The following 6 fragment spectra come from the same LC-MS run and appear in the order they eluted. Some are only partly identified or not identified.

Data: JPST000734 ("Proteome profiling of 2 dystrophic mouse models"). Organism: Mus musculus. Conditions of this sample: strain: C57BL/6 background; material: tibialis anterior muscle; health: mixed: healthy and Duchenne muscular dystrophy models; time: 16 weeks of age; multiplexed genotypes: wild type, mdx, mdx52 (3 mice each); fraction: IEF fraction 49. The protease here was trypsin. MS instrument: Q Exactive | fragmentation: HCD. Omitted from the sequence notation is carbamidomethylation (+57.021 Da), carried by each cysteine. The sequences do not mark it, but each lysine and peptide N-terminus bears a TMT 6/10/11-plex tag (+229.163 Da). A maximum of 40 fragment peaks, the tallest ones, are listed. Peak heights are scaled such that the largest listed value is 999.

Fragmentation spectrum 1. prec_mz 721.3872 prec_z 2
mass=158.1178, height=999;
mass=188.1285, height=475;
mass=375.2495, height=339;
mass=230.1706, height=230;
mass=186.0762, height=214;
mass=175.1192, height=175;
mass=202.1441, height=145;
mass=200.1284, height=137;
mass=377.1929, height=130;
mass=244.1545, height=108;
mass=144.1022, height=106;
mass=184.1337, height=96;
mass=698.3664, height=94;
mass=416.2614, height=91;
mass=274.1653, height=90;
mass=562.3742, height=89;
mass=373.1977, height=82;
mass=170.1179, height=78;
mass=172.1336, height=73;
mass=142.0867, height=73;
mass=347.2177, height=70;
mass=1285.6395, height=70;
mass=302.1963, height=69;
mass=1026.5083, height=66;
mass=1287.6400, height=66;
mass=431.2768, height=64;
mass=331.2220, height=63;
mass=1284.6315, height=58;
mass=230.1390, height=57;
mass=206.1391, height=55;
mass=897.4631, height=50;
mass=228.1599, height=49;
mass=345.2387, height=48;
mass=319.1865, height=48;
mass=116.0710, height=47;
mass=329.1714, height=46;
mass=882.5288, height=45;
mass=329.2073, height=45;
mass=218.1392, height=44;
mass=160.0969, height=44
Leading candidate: PNQEAQEAVAR
Confidence: moderate
Ions assigned:
175.12 → y1
230.17 → whole tag
416.26 → y4
698.37 → b4
897.46 → b6
1026.51 → b7

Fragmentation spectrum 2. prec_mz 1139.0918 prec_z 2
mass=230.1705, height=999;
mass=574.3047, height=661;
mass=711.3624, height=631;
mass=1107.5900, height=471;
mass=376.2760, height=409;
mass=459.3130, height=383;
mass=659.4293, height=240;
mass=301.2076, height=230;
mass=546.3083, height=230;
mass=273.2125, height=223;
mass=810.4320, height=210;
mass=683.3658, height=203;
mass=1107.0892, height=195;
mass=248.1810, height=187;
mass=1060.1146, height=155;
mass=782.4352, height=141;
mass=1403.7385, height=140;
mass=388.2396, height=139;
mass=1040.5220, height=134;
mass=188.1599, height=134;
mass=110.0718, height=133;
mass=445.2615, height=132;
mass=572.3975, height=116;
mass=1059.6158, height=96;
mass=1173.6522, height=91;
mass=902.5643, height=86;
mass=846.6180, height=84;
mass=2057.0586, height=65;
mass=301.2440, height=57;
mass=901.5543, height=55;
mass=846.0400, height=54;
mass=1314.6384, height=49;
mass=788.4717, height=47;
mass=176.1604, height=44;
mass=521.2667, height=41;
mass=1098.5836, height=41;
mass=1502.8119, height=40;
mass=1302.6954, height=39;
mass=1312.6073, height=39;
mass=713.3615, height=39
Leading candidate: ASGEHVTEE[Methyl]EIESLM[Oxidation]K
Confidence: very weak
Also possible: ASGEHVTEEE[Methyl]IESLM[Oxidation]K [very weak]; ASGEHVTEEEIE[Methyl]SLM[Oxidation]K [very weak]
Localization is not certain.
Protein: Troponin C, skeletal muscle (Tnnc2, P20801)
Ions assigned (first sequence):
110.07 → imm H
230.17 → whole tag
273.21 → a1
301.21 → b1
376.28 → y1
388.24 → b2
445.26 → b3
459.31 → y2-CH4SO
546.31 → a4
572.40 → y3-CH4SO
574.30 → b4
659.43 → y4-CH4SO
683.37 → a5
711.36 → b5
713.36 → b11++
782.44 → a6
788.47 → y5-CH4SO
810.43 → b6
901.55 → y6-CH4SO
1040.52 → b8
1107.09 → precursor-CH4SO++
1107.59 → precursor-CH4SO++ 13C
1173.65 → y8-CH4SO
1302.70 → y9-CH4SO
1502.81 → y11-CH4SO

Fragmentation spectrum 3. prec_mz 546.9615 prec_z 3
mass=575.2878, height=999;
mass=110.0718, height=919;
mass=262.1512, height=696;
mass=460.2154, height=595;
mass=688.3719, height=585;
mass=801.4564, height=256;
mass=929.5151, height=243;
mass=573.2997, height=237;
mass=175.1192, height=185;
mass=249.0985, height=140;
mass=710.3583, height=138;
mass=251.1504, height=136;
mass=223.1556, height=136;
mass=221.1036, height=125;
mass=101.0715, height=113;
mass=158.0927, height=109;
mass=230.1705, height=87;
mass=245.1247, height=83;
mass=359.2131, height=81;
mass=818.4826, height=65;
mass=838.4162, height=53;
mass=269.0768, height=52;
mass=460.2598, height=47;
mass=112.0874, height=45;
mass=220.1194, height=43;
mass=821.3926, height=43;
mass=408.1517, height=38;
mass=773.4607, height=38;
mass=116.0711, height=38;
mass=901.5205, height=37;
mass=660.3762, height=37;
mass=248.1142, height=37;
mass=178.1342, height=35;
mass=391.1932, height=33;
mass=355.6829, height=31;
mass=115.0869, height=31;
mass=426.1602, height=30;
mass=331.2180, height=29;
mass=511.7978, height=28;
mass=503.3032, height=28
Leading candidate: ETDLLQHLS[Dehydrated]ESR
Confidence: strong
PTMs: dehydration on S9 | Monoisotopic mass: 1637.8576 Da | Backbone bonds with an ion: 11 of 11 | Protein: Carnitine O-palmitoyltransferase 1, muscle isoform (Cpt1b, Q924X2)
Ions assigned:
101.07 → imm Q
110.07 → imm H
112.09 → imm R-NH3
158.09 → y1-NH3
175.12 → y1
223.16 → internal HL-CO
230.17 → whole tag
245.12 → y2-NH3
251.15 → internal HL
262.15 → y2
331.22 → a1
355.68 → y6++
359.21 → b1
391.19 → y3
460.22 → y4
460.26 → b2
573.30 → y5
575.29 → b3
660.38 → a4
688.37 → b4
710.36 → y6
773.46 → a5
801.46 → b5
821.39 → y7-NH3
838.42 → y7
901.52 → a6
929.52 → b6

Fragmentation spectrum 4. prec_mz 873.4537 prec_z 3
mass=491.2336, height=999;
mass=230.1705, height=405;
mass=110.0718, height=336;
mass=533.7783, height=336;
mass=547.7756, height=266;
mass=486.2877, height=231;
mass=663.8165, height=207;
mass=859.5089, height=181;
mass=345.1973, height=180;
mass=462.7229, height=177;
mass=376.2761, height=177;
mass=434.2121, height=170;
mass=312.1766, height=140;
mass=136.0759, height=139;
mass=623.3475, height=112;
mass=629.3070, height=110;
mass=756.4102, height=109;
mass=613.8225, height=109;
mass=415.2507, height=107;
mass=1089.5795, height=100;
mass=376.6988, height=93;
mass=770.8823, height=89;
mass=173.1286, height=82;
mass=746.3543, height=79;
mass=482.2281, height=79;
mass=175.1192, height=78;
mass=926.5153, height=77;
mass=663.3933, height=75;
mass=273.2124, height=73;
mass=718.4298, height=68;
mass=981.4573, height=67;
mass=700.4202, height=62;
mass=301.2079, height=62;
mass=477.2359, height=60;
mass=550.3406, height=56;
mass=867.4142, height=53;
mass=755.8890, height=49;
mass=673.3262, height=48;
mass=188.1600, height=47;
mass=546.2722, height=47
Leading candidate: NAAHEDGGIYSLTVENP[Oxidation]AGTK
Confidence: very weak
Ions assigned:
110.07 → imm H
136.08 → imm Y
230.17 → whole tag
312.18 → b4++
376.28 → y1
376.70 → b5++
415.25 → b2
434.21 → b6++
462.72 → b7++
482.23 → b8-H2O++
486.29 → b3
491.23 → b8++
547.78 → b9++
623.35 → b4
629.31 → b10++
663.82 → b11-H2O++
700.42 → y5-H2O
718.43 → y5
770.88 → b13-H2O++
867.41 → b6
981.46 → b8

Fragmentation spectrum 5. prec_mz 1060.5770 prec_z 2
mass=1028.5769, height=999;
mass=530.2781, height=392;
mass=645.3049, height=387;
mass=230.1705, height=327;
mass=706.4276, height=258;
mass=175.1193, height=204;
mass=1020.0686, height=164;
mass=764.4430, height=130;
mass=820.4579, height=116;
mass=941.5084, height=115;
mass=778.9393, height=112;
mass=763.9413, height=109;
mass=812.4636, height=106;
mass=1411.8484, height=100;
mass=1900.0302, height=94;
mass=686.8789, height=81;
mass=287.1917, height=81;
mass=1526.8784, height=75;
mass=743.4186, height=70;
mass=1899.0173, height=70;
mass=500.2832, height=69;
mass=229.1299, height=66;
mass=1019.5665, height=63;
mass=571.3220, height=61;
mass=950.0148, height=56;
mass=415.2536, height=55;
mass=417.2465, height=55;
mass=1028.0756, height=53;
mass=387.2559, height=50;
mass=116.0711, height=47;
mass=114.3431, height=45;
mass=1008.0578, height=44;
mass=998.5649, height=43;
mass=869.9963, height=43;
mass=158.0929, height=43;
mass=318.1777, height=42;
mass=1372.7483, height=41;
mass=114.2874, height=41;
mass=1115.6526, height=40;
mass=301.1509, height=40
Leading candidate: GQDDLKEQLAM[Oxidation]VE[Methyl]R
Confidence: strong
PTMs: oxidation on M11 and methylation on E13 | Monoisotopic mass: 2119.1349 Da | Backbone bonds with an ion: 11 of 13 | Protein: Myosin-4 (Myh4, Q5SX39)
Ions assigned:
158.09 → y1-NH3
175.12 → y1
230.17 → whole tag
287.19 → b1
301.15 → y2-NH3
318.18 → y2
387.26 → a2
415.25 → b2
417.25 → y3
500.28 → y4-CH4SO
530.28 → b3
571.32 → y5-CH4SO
645.30 → b4
686.88 → b8++
743.42 → b9++
778.94 → b10++
812.46 → y7-CH4SO
941.51 → y8-CH4SO
1028.58 → precursor-CH4SO++
1115.65 → b6
1372.75 → b8
1411.85 → y10-CH4SO
1526.88 → y11-CH4SO

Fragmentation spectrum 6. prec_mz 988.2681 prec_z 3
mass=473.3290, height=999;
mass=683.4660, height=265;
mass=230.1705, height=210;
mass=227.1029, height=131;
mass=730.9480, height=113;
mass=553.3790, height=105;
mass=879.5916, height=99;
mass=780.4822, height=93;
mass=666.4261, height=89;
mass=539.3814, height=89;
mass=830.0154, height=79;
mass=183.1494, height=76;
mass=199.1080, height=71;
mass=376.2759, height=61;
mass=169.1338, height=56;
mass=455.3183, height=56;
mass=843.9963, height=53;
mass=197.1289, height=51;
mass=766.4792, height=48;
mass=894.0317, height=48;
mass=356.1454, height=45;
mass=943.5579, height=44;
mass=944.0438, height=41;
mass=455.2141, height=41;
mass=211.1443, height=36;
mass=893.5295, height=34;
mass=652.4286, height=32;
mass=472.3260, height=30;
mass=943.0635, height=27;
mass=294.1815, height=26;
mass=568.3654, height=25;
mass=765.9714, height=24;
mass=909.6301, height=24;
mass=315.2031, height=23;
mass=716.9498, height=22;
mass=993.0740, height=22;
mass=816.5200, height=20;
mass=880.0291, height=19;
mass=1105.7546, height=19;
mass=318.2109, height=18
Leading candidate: unidentified